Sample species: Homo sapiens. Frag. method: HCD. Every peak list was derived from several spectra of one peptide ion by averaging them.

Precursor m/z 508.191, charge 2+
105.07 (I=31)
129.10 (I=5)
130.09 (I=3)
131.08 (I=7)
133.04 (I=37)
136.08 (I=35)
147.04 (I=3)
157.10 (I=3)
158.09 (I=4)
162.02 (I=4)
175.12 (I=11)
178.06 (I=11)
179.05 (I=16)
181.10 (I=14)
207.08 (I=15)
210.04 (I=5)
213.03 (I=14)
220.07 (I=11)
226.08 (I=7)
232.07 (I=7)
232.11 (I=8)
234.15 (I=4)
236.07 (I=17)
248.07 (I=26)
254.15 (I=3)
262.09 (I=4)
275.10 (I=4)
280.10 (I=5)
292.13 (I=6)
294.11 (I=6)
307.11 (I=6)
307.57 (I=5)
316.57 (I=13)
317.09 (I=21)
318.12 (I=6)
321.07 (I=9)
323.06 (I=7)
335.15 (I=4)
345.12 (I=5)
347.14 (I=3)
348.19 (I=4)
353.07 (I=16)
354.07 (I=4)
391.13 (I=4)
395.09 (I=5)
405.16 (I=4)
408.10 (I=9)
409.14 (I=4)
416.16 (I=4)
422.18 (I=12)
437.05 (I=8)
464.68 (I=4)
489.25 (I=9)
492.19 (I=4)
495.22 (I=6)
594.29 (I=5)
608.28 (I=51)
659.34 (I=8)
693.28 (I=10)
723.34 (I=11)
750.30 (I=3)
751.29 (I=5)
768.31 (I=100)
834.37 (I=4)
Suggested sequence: SC(+57.02)C(+57.02)VSSC(+57.02)R
Confidence: 99%
Modifications: carbamidomethylation on C2, carbamidomethylation on C3 and carbamidomethylation on C7
Molecular formula: C35H62N14O15S3
From protein: Keratin-associated protein 4-3 (KRTAP4-3, Q9BYR4)
Location: 163-170
Taxon: Homo sapiens
Residues whose order the peaks leave open: V4-S5
Fragment matches:
* 768.31 = y6
* 608.28 = y5
* 133.04 = imm C(cam)
* 248.07 = b2
* 422.18 = y3
* 175.12 = y1
* 220.07 = a2
* 408.10 = b3
* 318.12 = y2-NH3
* 751.29 = y6-NH3
* 492.19 = y4-NH3
* 464.68 = y7^2
* 405.16 = y3-NH3
* 335.15 = y2
* 158.09 = y1-NH3
* 750.30 = y6-H2O
* 347.14 = int C(+57.02)VS